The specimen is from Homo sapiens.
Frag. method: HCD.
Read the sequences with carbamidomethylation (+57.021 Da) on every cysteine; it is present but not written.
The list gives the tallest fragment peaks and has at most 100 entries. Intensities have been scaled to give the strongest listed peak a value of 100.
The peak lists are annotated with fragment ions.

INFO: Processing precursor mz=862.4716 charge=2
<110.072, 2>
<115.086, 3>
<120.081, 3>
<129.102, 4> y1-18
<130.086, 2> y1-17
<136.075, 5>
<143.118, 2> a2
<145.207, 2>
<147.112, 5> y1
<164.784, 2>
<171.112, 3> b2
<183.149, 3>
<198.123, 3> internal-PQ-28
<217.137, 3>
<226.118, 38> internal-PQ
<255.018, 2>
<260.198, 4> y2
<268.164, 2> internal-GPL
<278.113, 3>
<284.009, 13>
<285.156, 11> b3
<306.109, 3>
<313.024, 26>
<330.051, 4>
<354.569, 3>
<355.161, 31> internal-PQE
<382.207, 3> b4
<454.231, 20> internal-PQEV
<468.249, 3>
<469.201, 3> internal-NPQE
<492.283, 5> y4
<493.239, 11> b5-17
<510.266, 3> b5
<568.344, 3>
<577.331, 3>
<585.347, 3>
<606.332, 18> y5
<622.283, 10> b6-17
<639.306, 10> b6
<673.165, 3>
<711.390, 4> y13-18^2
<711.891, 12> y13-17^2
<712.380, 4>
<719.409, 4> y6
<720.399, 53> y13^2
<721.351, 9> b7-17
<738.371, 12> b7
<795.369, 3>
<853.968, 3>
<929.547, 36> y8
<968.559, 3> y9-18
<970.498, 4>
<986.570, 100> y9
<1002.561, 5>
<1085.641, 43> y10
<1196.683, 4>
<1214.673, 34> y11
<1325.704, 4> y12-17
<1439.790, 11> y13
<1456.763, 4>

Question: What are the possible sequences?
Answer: LGNPQEVGPLLNTMIK (99%)

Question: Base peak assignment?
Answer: You are looking at y9 at m/z 986.570, which corresponds to the last 9 residues (GPLLNTMIK), charge 1+.

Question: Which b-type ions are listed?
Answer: b2, b3, b4, b5, b6 and b7.

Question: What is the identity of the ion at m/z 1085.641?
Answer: The annotation at m/z 1085.641 is y10, which stands for the last 10 residues (VGPLLNTMIK), charge 1+.